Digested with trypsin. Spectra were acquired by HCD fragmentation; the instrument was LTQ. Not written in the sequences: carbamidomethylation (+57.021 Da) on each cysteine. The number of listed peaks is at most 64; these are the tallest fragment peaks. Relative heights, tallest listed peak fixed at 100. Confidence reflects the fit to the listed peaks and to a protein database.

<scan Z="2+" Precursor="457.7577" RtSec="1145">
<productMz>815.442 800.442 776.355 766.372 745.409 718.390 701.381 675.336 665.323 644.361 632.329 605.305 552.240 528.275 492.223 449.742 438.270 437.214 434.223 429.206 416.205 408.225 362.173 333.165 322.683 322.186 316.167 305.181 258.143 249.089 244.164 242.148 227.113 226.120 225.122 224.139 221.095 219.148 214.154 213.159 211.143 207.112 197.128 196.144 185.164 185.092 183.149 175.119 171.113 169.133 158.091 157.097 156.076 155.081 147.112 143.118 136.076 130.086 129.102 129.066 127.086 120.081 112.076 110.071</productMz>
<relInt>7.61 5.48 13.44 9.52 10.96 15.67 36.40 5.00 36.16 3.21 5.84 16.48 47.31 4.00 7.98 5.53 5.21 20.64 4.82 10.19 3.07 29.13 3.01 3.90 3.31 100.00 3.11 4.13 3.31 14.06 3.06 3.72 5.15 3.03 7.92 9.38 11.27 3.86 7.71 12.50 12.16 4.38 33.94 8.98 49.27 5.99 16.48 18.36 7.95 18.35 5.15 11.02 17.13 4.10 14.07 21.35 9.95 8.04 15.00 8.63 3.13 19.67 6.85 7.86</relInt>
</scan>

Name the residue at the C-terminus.
Residue: lysine (K).

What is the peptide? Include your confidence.
#1 VPLINCAK, probability 90%

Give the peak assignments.
147.112 = y1 +K, 492.223 = y4 +NCA, 605.305 = y5 +I, 718.390 = y6 +L, 815.442 = y7 +P, 408.225 = y7^2, 197.128 = b2 +VP, 129.102 = y1-H2O, 130.086 = y1-NH3, 169.133 = a2
Further peaks fit a co-eluting peptide: LVGPLESAK [z=2] - 213.159 = b2, 305.181 = y3, 434.223 = y4, 644.361 = y6, 701.381 = y7